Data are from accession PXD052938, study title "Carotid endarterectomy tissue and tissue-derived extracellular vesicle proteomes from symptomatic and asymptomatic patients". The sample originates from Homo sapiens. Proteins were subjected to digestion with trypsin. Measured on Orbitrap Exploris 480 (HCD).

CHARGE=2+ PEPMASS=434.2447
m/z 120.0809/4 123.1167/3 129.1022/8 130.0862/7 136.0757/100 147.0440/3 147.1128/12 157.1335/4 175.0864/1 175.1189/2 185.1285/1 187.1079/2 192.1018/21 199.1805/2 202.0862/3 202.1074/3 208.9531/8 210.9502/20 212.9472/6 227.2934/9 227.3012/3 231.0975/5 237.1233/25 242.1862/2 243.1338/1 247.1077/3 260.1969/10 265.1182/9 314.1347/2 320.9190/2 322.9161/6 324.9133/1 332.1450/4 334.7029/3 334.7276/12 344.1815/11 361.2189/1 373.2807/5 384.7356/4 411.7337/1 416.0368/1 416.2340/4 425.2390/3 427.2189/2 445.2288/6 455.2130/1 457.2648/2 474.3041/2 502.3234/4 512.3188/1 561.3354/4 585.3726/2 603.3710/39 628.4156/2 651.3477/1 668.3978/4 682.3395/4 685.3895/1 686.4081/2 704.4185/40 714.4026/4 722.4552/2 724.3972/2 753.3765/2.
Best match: YTTEIIK [99%]
Formula: C40H66N8O13 | Calculated mass: 866.4749 Da | Error: -0.1 ppm | Share of listed intensity explained: 65% | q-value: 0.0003 | Protein: Complement C1r subcomponent (C1R, P00736) | Residues: 302-308 | Taxon: Homo sapiens | Neutral mass: 866.475 Da | Residues the ladder does not order: none
Assigned peaks:
y1 147.1128
y2 260.1969
y3 373.2807
y4 502.3234
y5 603.3710
y6 704.4185
b2 265.1182
y1-H2O 129.1022
y1-NH3 130.0862
y2-H2O 242.1862
y6-H2O 686.4081
b2-H2O 247.1077
a2 237.1233
prec-H2O²⁺ 425.2390
int(TE) 231.0975
int(EI) 243.1338
int(TTE-H2O) 314.1347
int(TTE) 332.1450
int(TEI) 344.1815
int(TTEI) 445.2288
int(TEII) 457.2648
imm Y 136.0757